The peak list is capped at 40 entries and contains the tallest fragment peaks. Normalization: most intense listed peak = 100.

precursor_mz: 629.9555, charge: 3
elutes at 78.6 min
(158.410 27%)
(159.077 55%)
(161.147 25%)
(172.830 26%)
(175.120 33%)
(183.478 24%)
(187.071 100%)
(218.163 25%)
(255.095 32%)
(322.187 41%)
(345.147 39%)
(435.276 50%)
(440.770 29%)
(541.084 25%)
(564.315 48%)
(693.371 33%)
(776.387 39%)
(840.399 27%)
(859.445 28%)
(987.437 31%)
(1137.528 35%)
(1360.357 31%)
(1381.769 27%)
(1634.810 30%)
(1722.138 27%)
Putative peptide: GEISATQDVM[Oxidation]M[Oxidation]EEIFR - fairly high
Chemical formula: C78H126N20O30S2; Calculated monoisotopic mass: 1886.8390 Da; Precursor mass error: +3.0 ppm; Share of listed intensity explained: 47%; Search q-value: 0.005; Neutral mass: 1886.845 Da
Assignments:
187.071  b2
159.077  a2
435.276  y3
564.315  y4
322.187  y2
1137.528  y9-CH4SO
175.120  y1
987.437  y7
840.399  y6

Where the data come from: The digestion used trypsin. Fragment spectra were generated by HCD and measured on Orbitrap Exploris 480.